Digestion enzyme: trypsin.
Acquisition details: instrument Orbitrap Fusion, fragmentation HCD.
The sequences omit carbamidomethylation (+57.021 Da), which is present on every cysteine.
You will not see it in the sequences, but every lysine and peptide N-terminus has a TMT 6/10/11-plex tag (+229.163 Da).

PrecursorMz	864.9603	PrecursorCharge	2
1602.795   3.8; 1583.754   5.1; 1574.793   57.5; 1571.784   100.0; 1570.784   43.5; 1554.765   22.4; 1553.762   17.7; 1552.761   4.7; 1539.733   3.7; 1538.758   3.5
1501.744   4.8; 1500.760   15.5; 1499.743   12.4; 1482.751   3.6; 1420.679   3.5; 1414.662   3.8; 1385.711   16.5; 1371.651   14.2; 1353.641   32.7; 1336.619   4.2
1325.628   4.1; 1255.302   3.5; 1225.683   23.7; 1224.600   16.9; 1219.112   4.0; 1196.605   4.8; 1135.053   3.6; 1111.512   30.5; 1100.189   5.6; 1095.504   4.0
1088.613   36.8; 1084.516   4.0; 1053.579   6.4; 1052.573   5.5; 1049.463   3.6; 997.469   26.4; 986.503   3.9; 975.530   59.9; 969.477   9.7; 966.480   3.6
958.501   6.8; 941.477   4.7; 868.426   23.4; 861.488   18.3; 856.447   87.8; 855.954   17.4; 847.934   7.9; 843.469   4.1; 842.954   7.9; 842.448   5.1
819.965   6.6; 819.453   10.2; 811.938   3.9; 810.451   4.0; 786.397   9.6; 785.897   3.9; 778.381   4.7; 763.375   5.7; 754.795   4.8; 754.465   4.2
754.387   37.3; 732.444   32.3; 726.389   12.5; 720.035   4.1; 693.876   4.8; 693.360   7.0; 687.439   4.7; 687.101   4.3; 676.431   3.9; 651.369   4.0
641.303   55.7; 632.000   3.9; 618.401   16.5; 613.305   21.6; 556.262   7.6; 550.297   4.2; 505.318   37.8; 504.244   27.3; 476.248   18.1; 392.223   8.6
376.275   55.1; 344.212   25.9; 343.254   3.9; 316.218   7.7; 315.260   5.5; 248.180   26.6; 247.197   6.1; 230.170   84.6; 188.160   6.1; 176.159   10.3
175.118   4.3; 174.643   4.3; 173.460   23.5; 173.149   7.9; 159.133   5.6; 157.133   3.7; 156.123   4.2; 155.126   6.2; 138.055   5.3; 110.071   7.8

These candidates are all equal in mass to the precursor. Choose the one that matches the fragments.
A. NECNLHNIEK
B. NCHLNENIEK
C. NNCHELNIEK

B, which is NCHLNENIEK. The number of matched b and y ions is 12 for A, 20 for B and 12 for C.

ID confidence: 99%
Peaks accounted for: 376.275 is y1 | 505.318 is y2 | 618.401 is y3 | 732.444 is y4 | 861.488 is y5 | 975.530 is y6 | 1088.613 is y7 | 1225.683 is y8 | 1385.711 is y9 | 693.360 is y9++ | 344.212 is b1 | 504.244 is b2 | 641.303 is b3 | 754.387 is b4 | 868.426 is b5 | 997.469 is b6 | 1111.512 is b7 | 556.262 is b7++ | 1224.600 is b8 | 1353.641 is b9 | 843.469 is y5-H2O | 958.501 is y6-NH3 | 1336.619 is b9-NH3 | 316.218 is a1 | 476.248 is a2 | 613.305 is a3 | 726.389 is a4 | 969.477 is a6 | 1196.605 is a8 | 855.954 is parent-H2O++ | 856.447 is parent-NH3++ | 110.071 is immonium H | 230.170 is intact tag